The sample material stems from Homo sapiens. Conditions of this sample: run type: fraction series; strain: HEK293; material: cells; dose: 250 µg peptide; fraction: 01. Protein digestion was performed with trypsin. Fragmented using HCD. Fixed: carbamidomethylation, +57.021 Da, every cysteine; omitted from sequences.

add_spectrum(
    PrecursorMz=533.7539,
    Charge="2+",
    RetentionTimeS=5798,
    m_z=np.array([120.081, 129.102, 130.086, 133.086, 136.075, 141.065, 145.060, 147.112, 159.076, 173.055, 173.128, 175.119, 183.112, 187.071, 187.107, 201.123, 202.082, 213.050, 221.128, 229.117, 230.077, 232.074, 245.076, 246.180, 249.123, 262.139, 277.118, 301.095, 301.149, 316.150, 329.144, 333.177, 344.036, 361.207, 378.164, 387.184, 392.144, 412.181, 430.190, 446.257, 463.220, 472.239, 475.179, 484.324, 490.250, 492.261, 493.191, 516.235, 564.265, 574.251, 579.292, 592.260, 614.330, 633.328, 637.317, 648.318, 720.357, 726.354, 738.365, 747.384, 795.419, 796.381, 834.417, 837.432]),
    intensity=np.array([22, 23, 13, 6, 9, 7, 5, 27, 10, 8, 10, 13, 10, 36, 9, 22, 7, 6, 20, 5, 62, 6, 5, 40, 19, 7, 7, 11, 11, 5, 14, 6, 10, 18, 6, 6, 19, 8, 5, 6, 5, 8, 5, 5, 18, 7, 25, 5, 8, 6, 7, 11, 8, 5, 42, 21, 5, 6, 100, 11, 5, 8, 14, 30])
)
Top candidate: (carb)-GEVTFEDVK
ID confidence: near certain
Next best: none in contention
Calculated mass: 1065.4979 Da; Precursor error: -4.3 ppm; Backbone bonds with an ion: 7 of 8; Source protein: Electrogenic aspartate/glutamate antiporter SLC25A13, mitochondrial (SLC25A13, Q9UJS0); Taxon: Homo sapiens; Residues the ladder does not order: G1-E2
What each peak is:
738.365  y6+
230.077  b2+
637.317  y5+
246.180  y2+
837.432  y7+
147.112  y1+
493.191  TFED internal
129.102  y1-H2O+
120.081  imm F
201.123  VT internal
221.128  TF-CO internal
392.144  FED internal
249.123  TF internal
490.250  y4+
361.207  y3+
329.144  b3+
130.086  y1-NH3+
301.149  a3+
173.128  VT-CO internal
183.112  VT-H2O internal
412.181  b4-H2O+
472.239  y4-H2O+
202.082  a2+
277.118  FE internal
378.164  TFE internal
245.076  ED internal
229.117  EV internal
430.190  b4+
720.357  y6-H2O+